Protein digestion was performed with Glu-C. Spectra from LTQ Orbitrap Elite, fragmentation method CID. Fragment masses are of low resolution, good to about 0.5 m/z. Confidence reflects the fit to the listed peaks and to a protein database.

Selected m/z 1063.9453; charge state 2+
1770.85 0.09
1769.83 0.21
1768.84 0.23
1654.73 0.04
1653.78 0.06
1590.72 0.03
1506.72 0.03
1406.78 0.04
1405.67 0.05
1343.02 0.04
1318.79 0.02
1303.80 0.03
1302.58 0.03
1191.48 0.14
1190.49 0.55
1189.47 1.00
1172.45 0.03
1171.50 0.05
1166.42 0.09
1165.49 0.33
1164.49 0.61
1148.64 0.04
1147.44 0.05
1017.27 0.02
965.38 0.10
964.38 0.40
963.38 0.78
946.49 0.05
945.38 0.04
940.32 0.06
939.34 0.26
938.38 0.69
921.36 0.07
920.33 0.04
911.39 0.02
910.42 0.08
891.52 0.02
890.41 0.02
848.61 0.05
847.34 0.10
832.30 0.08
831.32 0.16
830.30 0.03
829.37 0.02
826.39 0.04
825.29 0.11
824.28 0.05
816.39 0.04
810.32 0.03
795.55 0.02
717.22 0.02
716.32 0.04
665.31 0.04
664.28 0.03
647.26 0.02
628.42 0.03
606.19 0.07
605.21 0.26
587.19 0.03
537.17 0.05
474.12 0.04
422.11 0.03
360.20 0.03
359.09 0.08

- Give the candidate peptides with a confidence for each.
  - NC(+57.02)FDKC(+57.02)IPEPGSTFDPNE, 99%

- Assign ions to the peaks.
  359.09 → y3
422.11 → b3
474.12 → y4
537.17 → b4
647.26 → b5-H2O
665.31 → b5
825.29 → b6
826.39 → b6 M+1
910.42 → a7
920.33 → b7-H2O
921.36 → b7-NH3
938.38 → b7
939.34 → b7 M+1
945.38 → y9-H2O
963.38 → y9
964.38 → y9 M+1
1017.27 → b8-H2O
1147.44 → b9-NH3
1148.64 → b9-NH3 M+1
1164.49 → b9
1165.49 → b9 M+1
1171.50 → y11-H2O
1189.47 → y11
1190.49 → y11 M+1
1302.58 → y12
1405.67 → b12
1406.78 → b12 M+1
1506.72 → b13
1590.72 → y14
1653.78 → b14
1654.73 → b14 M+1
1768.84 → b15
1769.83 → b15 M+1

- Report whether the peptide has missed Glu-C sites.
  None present.

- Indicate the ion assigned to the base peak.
  That's y11 at m/z 1189.47, in other words the last 11 residues (PEPGSTFDPNE), charge 1+.

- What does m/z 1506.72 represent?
  The annotation at m/z 1506.72 is b13, which stands for the first 13 residues (NCFDKCIPEPGST), charge 1+.

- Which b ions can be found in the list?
  b3, b4, b5, b6, b7, b9, b12, b13, b14 and b15.